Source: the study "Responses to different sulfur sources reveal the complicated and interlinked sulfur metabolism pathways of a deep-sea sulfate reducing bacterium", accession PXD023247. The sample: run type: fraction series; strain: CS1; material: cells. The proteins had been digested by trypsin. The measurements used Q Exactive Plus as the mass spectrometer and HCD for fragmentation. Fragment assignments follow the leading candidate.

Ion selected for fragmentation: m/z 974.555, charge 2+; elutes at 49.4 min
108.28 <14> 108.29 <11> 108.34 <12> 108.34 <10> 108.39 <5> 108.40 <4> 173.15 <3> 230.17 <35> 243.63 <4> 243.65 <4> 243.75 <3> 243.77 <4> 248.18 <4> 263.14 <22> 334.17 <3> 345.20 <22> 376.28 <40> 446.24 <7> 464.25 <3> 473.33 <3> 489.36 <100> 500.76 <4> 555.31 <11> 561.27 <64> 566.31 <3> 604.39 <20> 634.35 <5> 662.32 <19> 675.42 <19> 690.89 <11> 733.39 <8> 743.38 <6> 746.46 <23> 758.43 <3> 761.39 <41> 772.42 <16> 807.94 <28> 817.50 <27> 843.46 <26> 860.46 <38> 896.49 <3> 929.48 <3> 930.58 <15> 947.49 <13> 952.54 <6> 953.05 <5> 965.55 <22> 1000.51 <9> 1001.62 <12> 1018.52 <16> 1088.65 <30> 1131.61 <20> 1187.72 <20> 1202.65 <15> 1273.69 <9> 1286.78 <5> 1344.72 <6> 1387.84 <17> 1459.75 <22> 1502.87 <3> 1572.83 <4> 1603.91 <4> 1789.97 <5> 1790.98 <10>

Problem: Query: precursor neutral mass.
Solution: 1947.095 Da, which is the difference m/z − 1.00728 multiplied by 2.

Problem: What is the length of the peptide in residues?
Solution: Residues: 15.

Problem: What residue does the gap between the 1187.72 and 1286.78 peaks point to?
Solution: The residue mass of valine (V) is 99.07, which matches the gap of 99.06.

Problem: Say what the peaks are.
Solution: 376.28: y1 +K[TMT6plex], 489.36: y2 +L, 604.39: y3 +D, 675.42: y4 +A, 746.46: y5 +A, 817.50: y6 +A, 930.58: y7 +L, 1001.62: y8 +A, 1088.65: y9 +S, 1187.72: y10 +V, 1286.78: y11 +V, 1387.84: y12 +T, 1502.87: y13 +D, 1603.91: y14 +T, 345.20: b1 +[TMT6plex]-D, 446.24: b2 +T, 561.27: b3 +D, 662.32: b4 +T, 761.39: b5 +V, 860.46: b6 +V, 947.49: b7 +S, 1018.52: b8 +A, 1131.61: b9 +L, 1202.65: b10 +A, 1273.69: b11 +A, 1344.72: b12 +A, 1459.75: b13 +D, 1572.83: b14 +L, 743.38: b5-H2O, 929.48: b7-H2O, 1000.51: b8-H2O, 733.39: a5, 965.55: prec-H2O^2+, 230.17: whole tag

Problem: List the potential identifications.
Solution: [TMT6plex]-DTDTVVSALAAADLK[TMT6plex]
ID confidence: 99%

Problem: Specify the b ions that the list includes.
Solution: b1, b2, b3, b4, b5, b6, b7, b8, b9, b10, b11, b12, b13 and b14.

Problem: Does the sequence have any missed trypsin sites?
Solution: Count: 0.